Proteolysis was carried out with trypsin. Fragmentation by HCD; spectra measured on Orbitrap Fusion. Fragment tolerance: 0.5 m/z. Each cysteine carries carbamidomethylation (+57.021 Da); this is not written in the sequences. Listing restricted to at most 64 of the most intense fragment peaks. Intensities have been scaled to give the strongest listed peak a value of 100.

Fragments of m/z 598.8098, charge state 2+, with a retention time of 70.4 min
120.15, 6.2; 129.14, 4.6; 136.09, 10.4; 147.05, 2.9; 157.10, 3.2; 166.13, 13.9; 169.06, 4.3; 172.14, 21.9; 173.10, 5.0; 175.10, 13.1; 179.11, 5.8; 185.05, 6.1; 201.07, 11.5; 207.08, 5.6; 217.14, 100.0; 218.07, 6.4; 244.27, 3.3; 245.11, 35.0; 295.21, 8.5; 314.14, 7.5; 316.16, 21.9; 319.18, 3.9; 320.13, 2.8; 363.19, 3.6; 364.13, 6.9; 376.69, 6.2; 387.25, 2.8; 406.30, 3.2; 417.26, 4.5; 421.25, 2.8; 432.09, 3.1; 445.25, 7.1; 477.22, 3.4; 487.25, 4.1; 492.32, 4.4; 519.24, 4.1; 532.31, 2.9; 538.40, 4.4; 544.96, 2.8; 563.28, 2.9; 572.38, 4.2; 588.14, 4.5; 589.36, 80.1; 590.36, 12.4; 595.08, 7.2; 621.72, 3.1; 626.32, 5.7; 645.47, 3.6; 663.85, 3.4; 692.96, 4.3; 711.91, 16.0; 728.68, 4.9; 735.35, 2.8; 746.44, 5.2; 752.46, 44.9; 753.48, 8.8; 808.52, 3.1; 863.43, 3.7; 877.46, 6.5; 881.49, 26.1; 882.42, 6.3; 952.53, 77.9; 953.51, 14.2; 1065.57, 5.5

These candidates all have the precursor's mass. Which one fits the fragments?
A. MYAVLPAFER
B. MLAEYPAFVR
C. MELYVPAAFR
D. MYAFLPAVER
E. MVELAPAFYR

Answer: B
Matched b and y fragment ions: 4 for A, 14 for B, 2 for C, 4 for D and 4 for E.

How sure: 0.99
Labelled peaks: 120.15 = Imm-F | 136.09 = Imm-Y | 157.10 = y1-H2O | 175.10 = y1 | 217.14 = a2 | 245.11 = b2 | 295.21 = y5^2 | 316.16 = b3 | 376.69 = y6^2 | 417.26 = a4 | 421.25 = y3 | 445.25 = b4 | 492.32 = y4 | 572.38 = y5-NH3 | 589.36 = y5 | 590.36 = y5+i | 735.35 = y6-NH3 | 752.46 = y6 | 753.48 = y6+i | 863.43 = y7-H2O | 881.49 = y7 | 882.42 = y7+i | 952.53 = y8 | 953.51 = y8+i | 1065.57 = y9